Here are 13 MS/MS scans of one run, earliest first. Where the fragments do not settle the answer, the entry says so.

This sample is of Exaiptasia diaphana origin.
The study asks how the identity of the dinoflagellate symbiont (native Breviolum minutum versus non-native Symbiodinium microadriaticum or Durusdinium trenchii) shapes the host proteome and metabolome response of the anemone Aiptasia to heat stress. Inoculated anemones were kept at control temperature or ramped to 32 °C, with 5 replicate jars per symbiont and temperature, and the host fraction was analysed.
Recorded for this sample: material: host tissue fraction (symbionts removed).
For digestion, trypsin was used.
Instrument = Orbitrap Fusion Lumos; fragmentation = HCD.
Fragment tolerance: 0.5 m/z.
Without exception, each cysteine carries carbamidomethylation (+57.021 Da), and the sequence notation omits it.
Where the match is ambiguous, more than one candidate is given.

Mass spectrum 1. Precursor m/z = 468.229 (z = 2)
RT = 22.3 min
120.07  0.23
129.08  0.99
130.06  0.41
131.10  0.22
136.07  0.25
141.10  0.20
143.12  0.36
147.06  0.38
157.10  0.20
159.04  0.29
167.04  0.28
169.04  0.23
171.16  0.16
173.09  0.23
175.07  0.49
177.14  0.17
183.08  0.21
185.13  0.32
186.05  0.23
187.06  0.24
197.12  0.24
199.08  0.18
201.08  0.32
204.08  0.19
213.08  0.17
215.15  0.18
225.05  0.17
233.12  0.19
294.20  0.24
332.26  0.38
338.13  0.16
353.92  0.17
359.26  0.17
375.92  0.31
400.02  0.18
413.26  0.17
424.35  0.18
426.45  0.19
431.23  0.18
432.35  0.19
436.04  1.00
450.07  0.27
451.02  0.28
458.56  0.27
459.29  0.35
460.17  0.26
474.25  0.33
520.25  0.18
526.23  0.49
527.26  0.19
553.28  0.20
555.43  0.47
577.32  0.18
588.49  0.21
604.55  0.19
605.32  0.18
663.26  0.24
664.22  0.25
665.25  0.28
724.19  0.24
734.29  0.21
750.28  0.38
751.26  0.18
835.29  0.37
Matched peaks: none made
Suggested sequence: not identified
Observed mass: 934.443 Da

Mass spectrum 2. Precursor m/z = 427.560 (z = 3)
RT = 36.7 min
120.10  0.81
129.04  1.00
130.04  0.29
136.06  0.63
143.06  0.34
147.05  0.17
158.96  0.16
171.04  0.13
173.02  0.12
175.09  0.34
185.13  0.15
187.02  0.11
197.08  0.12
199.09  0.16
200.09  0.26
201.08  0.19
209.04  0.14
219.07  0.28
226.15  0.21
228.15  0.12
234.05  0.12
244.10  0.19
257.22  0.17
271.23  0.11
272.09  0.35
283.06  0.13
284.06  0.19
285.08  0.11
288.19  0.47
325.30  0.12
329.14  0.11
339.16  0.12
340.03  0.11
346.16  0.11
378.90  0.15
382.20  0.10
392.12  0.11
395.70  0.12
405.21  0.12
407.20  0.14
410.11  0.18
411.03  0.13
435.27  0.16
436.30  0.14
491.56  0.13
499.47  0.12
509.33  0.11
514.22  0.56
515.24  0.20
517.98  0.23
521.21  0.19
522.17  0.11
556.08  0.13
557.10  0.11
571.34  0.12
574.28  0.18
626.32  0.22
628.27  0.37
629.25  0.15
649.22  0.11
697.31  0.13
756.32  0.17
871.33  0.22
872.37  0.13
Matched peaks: {"y1": 175.09, "y2": 288.19, "y4": 514.22, "y5": 628.27, "y6": 756.32, "y6++": 378.90, "y7": 871.33, "y8++": 517.98, "b3": 410.11, "b3-H2O": 392.12, "a2": 219.07, "immonium F": 120.10, "immonium Y": 136.06, "y4 isotope": 515.24, "y5 isotope": 629.25, "y7 isotope": 872.37}
Suggested sequence: VFYDKNPELR
Reliability: secure, 98%
Lower-ranked matches: none close
Share of listed intensity explained: 38%; Observed mass: 1279.658 Da

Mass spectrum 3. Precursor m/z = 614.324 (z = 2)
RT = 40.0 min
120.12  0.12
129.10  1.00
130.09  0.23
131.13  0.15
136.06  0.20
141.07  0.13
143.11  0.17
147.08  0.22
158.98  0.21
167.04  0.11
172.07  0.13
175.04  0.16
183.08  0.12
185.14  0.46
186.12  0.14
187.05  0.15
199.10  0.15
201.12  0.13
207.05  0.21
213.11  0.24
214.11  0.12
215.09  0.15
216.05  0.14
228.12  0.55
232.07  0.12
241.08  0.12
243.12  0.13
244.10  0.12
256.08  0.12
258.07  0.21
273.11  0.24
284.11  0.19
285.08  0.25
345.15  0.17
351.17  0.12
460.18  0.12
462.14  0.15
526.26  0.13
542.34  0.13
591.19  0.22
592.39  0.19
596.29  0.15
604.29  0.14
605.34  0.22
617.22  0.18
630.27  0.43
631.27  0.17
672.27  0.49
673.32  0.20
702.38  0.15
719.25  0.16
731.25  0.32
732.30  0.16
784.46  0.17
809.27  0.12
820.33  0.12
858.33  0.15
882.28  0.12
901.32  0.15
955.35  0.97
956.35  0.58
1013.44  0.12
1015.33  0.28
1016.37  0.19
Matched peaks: none made
Suggested sequence: no reliable match
Observed mass: 1226.633 Da

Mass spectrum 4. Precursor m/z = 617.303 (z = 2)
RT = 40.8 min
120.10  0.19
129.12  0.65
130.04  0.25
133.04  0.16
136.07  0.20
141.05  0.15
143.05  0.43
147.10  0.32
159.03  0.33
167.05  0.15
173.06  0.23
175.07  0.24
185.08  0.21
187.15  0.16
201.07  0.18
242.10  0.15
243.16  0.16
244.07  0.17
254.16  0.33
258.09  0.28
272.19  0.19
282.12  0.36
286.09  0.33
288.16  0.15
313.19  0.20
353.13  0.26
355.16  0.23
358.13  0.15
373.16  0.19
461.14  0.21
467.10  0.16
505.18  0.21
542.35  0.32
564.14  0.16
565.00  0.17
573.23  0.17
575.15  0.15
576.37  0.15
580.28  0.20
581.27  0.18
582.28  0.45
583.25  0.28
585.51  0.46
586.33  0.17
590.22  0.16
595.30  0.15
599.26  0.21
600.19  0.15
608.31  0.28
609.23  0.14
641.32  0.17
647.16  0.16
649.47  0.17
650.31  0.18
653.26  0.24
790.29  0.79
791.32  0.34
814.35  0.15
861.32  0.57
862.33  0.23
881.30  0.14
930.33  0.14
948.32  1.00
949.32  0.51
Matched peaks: {"y1": 147.10, "y4": 505.18, "y7": 790.29, "y8": 861.32, "y9": 948.32, "b2": 173.06, "b3": 286.09, "b4": 373.16, "y1-H2O": 129.12, "b4-H2O": 355.16, "a3": 258.09, "y3-H2O or y6-H2O++": 358.13, "precursor-H2O++": 608.31, "y7 isotope": 791.32, "y8 isotope": 862.33, "y9 isotope": 949.32}
Suggested sequence: DGLSAGDIEQTK
Reliability: probable, 90%
Lower-ranked matches: none close
Share of listed intensity explained: 39%; Observed mass: 1232.591 Da

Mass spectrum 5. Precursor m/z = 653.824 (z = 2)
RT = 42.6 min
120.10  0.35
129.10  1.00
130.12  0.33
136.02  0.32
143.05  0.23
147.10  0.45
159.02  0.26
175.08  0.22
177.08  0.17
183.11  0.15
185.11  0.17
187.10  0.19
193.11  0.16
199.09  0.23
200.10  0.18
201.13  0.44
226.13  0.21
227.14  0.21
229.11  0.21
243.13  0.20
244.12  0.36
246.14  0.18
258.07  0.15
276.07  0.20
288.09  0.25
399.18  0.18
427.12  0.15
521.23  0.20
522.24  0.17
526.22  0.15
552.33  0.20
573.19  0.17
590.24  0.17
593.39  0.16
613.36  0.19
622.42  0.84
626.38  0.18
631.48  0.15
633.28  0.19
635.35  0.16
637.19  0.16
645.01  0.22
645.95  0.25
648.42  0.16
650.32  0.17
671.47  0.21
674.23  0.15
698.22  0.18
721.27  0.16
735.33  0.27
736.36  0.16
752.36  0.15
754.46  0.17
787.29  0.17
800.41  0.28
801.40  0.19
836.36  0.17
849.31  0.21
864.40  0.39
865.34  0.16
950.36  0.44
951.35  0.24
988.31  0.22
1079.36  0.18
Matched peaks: {"y1": 175.08, "y2": 276.07, "y5": 650.32, "y6": 721.27, "y8": 950.36, "b2": 244.12, "y2-H2O": 258.07, "y5-NH3": 633.28, "b2-H2O": 226.13, "b2-NH3": 227.14, "precursor-H2O++": 645.01, "immonium F": 120.10, "y8 isotope": 951.35}
Suggested sequence: ENIDNAQFVTR
Reliability: probable, 95%
Lower-ranked matches: none close
Share of listed intensity explained: 21%; Observed mass: 1305.633 Da

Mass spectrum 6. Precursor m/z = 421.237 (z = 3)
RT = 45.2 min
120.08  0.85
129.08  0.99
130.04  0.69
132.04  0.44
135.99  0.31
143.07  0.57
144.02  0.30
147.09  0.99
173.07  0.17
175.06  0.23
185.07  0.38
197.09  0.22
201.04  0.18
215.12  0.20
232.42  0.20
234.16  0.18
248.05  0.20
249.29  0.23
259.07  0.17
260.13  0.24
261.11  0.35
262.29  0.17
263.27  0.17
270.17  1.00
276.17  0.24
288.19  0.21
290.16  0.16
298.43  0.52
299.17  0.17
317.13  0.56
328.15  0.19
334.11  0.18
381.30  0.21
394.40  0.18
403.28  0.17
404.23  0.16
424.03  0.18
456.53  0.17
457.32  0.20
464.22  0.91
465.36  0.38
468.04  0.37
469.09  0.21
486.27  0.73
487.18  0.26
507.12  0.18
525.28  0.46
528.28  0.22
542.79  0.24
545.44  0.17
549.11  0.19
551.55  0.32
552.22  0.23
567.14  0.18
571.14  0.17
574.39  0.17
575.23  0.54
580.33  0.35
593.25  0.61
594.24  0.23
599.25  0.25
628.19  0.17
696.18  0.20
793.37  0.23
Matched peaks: none made
Suggested sequence: unknown
Observed mass: 1260.689 Da

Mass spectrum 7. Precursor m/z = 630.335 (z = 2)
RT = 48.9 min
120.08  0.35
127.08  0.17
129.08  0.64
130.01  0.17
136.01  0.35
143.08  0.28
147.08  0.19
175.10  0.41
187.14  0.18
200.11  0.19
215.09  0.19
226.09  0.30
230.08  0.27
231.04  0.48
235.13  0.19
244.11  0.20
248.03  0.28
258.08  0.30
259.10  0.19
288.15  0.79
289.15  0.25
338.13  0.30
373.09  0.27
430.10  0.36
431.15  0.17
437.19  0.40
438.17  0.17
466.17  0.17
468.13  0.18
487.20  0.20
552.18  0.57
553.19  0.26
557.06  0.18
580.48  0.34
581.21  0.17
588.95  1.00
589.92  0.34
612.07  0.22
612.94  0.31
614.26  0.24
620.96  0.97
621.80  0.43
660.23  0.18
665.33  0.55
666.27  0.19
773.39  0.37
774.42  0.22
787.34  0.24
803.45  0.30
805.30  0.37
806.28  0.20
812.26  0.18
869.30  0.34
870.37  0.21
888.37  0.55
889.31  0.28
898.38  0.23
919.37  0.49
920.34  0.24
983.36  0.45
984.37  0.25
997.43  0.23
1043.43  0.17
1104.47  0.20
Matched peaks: {"y1": 175.10, "y2": 288.15, "y7": 773.39, "y8": 888.37, "b2": 244.11, "b4": 487.20, "b2-H2O": 226.09, "b5-NH3 or y10-H2O++": 557.06, "precursor-H2O++": 620.96, "y7 isotope": 774.42, "y8 isotope": 889.31}
Suggested sequence: [+42.0106]-SNKDSVIADLR
Reliability: favoured, 80%
Lower-ranked matches: other - outside chance, 20%
Observed mass: 1258.655 Da

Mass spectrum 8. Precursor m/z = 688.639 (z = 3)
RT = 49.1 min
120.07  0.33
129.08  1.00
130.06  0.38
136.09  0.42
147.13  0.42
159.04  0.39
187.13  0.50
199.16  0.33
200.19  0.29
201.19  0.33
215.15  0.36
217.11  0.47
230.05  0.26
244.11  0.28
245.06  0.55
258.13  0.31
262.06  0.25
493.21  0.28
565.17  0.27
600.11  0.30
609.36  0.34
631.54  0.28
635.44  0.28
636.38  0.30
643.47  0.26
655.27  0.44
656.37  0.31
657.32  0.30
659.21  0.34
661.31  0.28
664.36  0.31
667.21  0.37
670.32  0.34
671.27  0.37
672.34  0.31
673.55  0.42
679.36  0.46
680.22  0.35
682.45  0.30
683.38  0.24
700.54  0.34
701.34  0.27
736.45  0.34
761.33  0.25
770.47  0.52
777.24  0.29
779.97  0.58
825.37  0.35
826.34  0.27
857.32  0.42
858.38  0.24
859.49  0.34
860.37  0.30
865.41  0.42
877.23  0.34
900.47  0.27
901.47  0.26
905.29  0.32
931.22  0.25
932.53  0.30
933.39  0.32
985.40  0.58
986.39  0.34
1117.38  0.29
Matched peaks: {"y1": 147.13, "y5": 655.27, "y7": 825.37, "y8": 985.40, "y8++": 493.21, "y10++": 600.11, "y14++": 736.45, "y15++": 779.97, "b2": 245.06, "y1-H2O": 129.08, "a2": 217.11, "a5": 565.17, "y8 isotope": 986.39}
Suggested sequence: DETCSAGGSTICGIHELEK
Reliability: secure, 99%
Lower-ranked matches: none close
Share of listed intensity explained: 26%; Observed mass: 2062.895 Da

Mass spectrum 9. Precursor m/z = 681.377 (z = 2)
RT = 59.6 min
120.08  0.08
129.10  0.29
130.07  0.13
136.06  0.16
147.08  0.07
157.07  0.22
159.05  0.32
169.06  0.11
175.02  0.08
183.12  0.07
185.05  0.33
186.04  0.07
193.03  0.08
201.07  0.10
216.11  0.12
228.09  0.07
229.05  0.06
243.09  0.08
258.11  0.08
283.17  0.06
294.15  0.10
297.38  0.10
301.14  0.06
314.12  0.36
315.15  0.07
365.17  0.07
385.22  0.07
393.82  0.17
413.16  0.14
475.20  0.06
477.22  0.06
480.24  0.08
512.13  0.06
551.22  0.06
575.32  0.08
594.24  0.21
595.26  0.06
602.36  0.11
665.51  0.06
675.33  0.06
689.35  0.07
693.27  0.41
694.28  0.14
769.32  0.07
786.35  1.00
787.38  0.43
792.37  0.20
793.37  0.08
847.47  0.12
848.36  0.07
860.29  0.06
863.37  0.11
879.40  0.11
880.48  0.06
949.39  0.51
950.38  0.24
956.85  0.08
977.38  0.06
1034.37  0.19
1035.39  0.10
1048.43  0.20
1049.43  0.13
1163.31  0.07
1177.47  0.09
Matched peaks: {"y1": 175.02, "y5": 602.36, "y6": 689.35, "y7": 786.35, "y7++": 393.82, "y8": 949.39, "y8++": 475.20, "y9": 1048.43, "y10": 1177.47, "b2": 185.05, "b3": 314.12, "b4": 413.16, "y7-NH3": 769.32, "a4": 385.22, "a2 or y1-H2O": 157.07, "immonium Y": 136.06, "y7 isotope": 787.38, "y8 isotope": 950.38, "y9 isotope": 1049.43}
Suggested sequence: ALEVYPSTLNVR
Reliability: probable, 95%
Lower-ranked matches: none close
Share of listed intensity explained: 48%; Observed mass: 1360.739 Da

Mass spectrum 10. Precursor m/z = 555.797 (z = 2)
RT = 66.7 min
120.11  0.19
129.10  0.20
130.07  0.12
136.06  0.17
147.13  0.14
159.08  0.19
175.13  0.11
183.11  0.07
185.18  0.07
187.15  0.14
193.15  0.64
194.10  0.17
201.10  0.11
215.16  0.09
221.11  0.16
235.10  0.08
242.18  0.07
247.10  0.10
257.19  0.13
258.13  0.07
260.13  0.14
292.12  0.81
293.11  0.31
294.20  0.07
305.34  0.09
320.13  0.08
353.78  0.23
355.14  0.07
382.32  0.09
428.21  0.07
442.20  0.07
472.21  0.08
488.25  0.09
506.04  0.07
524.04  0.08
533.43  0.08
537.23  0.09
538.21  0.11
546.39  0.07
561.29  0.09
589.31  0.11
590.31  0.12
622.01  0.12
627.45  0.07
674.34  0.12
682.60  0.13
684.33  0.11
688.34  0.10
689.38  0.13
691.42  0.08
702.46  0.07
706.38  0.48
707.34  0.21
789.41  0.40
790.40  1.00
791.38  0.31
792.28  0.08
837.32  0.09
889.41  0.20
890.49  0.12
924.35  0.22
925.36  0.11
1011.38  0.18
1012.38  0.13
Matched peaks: {"y1": 147.13, "y2": 260.13, "y4": 561.29, "y5": 674.34, "y6": 837.32, "y7": 924.35, "y8": 1011.38, "b2": 187.15, "y1-H2O": 129.10, "y2-H2O": 242.18, "y3-H2O": 428.21, "immonium Y": 136.06, "y7 isotope": 925.36, "y8 isotope": 1012.38}
Suggested sequence: VSSYIDWIK
Reliability: probable, 90%
Lower-ranked matches: none close
Share of listed intensity explained: 18%; Observed mass: 1109.579 Da

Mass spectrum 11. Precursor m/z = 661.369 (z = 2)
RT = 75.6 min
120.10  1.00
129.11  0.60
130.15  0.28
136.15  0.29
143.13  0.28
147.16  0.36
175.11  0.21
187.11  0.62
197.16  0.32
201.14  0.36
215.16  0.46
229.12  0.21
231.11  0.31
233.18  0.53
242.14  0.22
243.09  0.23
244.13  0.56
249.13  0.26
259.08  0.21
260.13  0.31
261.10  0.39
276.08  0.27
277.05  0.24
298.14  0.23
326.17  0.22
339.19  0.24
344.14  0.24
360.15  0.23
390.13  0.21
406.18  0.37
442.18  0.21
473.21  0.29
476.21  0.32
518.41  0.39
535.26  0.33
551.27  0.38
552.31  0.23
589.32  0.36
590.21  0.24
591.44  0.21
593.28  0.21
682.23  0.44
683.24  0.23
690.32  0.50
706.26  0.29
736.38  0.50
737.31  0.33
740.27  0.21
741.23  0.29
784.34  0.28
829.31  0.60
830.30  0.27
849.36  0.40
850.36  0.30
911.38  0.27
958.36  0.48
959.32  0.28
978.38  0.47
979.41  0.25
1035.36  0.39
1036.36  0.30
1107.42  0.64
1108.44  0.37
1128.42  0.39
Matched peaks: {"y1": 147.16, "y2": 260.13, "y4": 476.21, "y5": 589.32, "y6": 736.38, "y7": 849.36, "y8": 978.38, "y9": 1107.42, "b2": 215.16, "b3": 344.14, "b4": 473.21, "y1-H2O": 129.11, "y2-H2O": 242.14, "y2-NH3": 243.09, "b2-H2O": 197.16, "b3-H2O": 326.17, "a2": 187.11, "immonium F": 120.10, "y8 isotope": 979.41, "y9 isotope": 1108.44}
Suggested sequence: LTEELFLSELK
Reliability: secure, 99%
Lower-ranked matches: none close
Share of listed intensity explained: 37%; Observed mass: 1320.723 Da

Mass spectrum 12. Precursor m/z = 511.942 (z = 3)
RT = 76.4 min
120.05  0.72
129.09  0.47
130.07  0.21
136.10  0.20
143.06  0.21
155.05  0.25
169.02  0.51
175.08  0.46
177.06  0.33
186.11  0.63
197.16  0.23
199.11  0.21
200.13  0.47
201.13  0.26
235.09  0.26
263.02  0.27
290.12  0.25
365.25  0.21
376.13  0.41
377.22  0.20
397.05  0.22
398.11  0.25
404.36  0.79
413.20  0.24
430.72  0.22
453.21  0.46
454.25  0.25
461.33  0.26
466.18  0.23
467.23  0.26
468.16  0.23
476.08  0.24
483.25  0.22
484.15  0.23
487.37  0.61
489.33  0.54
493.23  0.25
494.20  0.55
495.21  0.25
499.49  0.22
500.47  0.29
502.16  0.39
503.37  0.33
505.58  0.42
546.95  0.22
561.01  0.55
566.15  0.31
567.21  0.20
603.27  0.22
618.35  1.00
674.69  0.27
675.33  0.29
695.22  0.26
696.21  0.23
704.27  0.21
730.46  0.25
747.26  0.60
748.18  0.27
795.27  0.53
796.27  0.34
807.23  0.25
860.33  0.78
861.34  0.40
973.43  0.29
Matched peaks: {"y1": 175.08, "y3": 489.33, "y5": 747.26, "y6": 860.33, "y6++": 430.72, "y7": 973.43, "y7++": 487.37, "y8++": 561.01, "y10++": 675.33, "y11+++": 493.23, "b2": 186.11, "b4-NH3": 397.05, "y4 or y9++": 618.35, "immonium F": 120.05, "y5 isotope": 748.18, "y6 isotope": 861.34}
Suggested sequence: GQIDFLLEEWKR
Reliability: secure, 98%
Lower-ranked matches: none close
Share of listed intensity explained: 35%; Observed mass: 1532.804 Da

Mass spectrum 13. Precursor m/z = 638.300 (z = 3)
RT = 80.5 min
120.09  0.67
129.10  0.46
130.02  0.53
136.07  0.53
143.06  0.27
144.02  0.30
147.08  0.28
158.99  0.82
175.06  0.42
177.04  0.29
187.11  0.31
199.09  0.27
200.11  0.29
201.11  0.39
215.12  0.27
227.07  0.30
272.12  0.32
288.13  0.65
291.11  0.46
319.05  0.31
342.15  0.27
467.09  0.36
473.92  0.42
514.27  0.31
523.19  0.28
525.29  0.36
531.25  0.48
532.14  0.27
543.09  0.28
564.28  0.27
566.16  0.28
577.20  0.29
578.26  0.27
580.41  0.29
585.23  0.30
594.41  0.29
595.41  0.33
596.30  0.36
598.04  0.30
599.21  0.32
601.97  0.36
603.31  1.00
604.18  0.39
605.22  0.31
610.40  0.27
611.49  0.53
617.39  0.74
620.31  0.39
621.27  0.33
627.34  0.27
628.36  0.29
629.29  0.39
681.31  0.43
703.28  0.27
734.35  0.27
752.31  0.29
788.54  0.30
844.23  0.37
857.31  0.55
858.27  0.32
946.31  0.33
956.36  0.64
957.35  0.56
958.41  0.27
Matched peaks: none made
Suggested sequence: unknown
Observed mass: 1911.878 Da